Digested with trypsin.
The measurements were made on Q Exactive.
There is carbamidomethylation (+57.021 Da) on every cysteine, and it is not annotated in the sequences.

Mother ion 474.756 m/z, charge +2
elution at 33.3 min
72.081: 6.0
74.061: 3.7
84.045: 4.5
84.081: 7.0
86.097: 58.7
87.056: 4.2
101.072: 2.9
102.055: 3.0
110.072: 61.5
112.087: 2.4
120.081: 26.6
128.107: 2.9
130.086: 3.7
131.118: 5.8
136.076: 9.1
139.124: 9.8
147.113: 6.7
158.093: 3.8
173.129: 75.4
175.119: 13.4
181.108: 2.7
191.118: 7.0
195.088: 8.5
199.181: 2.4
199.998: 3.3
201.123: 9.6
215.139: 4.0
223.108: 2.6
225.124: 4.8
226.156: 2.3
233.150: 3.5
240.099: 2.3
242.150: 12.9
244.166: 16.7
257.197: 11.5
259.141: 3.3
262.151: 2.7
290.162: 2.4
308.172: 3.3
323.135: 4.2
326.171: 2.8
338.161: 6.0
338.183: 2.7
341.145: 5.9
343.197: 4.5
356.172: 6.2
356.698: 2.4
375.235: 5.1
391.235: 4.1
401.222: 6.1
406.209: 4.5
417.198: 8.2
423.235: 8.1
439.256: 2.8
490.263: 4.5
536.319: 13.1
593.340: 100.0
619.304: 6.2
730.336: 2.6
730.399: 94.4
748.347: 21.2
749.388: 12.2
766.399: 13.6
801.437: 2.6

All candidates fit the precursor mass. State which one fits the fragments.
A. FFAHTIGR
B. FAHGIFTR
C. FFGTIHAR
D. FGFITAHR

Pick B, FAHGIFTR.

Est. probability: 0.99
Annotation: 74.061 [imm T]; 86.097 [imm L/I]; 110.072 [imm H]; 112.087 [imm R-NH3]; 120.081 [imm F]; 158.093 [y1-NH3]; 175.119 [y1]; 191.118 [a2]; 195.088 [int. HG]; 259.141 [y2-NH3]; 308.172 [int. HGI]; 338.161 [b3-H2O]; 356.172 [b3]; 356.698 [y6-H2O++]; 401.222 [y7++]; 406.209 [y3-NH3]; 423.235 [y3]; 536.319 [y4]; 593.340 [y5]; 730.399 [y6]; 801.437 [y7]